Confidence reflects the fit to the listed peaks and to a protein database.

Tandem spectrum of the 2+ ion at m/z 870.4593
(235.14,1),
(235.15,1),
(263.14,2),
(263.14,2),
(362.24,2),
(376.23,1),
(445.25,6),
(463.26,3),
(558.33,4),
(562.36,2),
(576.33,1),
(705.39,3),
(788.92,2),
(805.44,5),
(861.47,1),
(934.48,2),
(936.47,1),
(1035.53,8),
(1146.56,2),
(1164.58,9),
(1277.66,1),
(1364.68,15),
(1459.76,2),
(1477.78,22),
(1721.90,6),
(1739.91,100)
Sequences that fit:
1) YVISIETENETVSKK: confident
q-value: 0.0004
Organism: Chryseobacterium nematophagum
Measured neutral mass: 1738.904 Da
Specificity: one end was not made by the enzyme
Order not shown by the fragments: N9-E10, T11-V12, S13-K15
Matched peaks:
  362.24 y3
  562.36 y5
  805.44 y7
  934.48 y8
  1035.53 y9
  1164.58 y10
  1277.66 y11
  1364.68 y12
  1477.78 y13
  788.92 y14²⁺
  263.14 b2
  376.23 b3
  463.26 b4
  576.33 b5
  705.39 b6
  1146.56 y10-H2O
  1459.76 y13-H2O
  445.25 b4-H2O
  558.33 b5-H2O
  235.15 a2
  1739.91 p

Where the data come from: The analysed material came from Chryseobacterium nematophagum. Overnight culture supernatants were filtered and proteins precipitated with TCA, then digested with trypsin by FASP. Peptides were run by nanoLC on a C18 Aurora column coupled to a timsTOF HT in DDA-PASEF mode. Recorded for this sample: material: culture supernatant (secreted proteins); genotype: wild type; time: overnight culture; extract: TCA precipitation. Peptides were generated by digestion with trypsin. The spectra were recorded on timsTOF HT.